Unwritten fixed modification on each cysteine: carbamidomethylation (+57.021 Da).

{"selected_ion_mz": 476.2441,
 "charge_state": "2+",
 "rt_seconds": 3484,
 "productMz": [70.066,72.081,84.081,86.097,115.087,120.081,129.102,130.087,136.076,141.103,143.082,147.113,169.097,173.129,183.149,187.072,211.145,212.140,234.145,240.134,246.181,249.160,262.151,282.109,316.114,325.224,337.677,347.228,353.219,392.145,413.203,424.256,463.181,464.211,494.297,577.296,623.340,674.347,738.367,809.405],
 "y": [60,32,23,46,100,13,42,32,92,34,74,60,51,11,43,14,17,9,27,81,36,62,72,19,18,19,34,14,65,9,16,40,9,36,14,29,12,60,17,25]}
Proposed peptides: {"AAADEFLSK": "confident"}
PTMs: none; Formula: C42H66N10O15; Share of listed intensity explained: 36%; Neutral mass: 950.474 Da
Fragment matches:
y1 147.11
y2 234.15
y3 347.23
y4 494.30
y5 623.34
y6 738.37
y7 809.41
b2 143.08
y1-H2O 129.10
y1-NH3 130.09
a2 115.09
int(ADE) 316.11
int(DEF) 392.15
int(ADEF) 463.18
imm. K-NH3 84.08
imm. L/I 86.10
imm. F 120.08

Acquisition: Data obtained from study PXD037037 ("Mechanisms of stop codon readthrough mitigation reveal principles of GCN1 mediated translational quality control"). Species listed for the study: Caenorhabditis elegans and Homo sapiens. Digestion was done with trypsin. Acquisition details: instrument Q Exactive HF, fragmentation HCD.